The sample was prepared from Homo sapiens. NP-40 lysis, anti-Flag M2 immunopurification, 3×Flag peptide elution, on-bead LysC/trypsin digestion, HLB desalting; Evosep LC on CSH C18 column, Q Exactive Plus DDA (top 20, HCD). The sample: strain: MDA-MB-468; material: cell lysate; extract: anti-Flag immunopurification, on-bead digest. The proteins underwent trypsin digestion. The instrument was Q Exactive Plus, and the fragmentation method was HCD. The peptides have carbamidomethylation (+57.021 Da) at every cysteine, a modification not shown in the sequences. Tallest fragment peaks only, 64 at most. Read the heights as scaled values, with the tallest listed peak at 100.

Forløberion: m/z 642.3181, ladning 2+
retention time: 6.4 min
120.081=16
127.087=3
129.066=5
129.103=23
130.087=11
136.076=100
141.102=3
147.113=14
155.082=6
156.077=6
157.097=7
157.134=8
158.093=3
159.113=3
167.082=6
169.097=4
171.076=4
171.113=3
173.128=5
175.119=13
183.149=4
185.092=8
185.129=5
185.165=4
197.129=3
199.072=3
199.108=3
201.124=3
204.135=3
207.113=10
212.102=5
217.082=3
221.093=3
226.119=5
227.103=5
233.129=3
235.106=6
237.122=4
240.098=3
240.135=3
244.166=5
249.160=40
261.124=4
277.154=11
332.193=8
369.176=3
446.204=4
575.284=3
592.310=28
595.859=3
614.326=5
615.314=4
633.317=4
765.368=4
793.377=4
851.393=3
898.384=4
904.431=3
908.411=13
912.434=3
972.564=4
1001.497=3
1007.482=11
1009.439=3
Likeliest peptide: YIVGGSDPYGQK (confident)
Elemental formula: C58H86N14O19 | Precursor error: +1.8 ppm | Intensity explained: 57% | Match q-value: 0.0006
Peak identities:
129.103,y1-H2O
130.087,y1-NH3
136.076,Imm-Y
147.113,y1
157.097,int(VG)
221.093,int(YG)
233.129,int(PY-CO)
249.160,a2
261.124,int(PY)
277.154,b2
332.193,y3
446.204,int(PYGQ)
575.284,y5-NH3
592.310,y5
633.317,parent-H2O++
851.393,y8
908.411,y9
1007.482,y10